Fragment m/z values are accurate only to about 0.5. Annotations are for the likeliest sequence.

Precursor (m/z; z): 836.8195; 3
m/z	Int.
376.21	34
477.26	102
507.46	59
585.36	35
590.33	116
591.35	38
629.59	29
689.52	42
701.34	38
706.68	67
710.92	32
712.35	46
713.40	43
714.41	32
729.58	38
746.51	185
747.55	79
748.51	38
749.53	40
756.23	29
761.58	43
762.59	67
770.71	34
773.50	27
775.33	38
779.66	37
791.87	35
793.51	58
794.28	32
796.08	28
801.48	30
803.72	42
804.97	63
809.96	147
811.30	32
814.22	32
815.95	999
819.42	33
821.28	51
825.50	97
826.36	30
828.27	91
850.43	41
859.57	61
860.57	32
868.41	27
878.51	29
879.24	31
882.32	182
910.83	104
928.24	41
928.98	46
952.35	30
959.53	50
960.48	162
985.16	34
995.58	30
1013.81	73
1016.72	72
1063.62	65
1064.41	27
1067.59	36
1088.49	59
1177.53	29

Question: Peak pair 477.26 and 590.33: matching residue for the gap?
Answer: It works out to 113.07, which fits leucine or isoleucine (L/I) (residue mass 113.08).

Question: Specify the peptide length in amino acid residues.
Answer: 16 residues long.

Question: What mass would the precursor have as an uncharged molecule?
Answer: Neutral mass: 2507.437 Da; formula: (m/z − 1.00728) × 3.

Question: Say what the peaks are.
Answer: {"376.21": "y1", "477.26": "y2", "590.33": "y3", "689.52": "y4", "746.51": "y5", "859.57": "y6", "791.87": "y12^2", "701.34": "b2", "710.92": "b8^2", "825.50": "b10^2", "882.32": "b11^2", "910.83": "b12^2", "960.48": "b13^2", "995.58": "b5-H2O", "591.35": "y3 13C", "747.55": "y5 13C", "860.57": "y6 13C"}

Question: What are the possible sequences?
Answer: (+229.16)-K(+229.16)NPQSPM(+15.99)YTQLGVLTK(+229.16) (99%)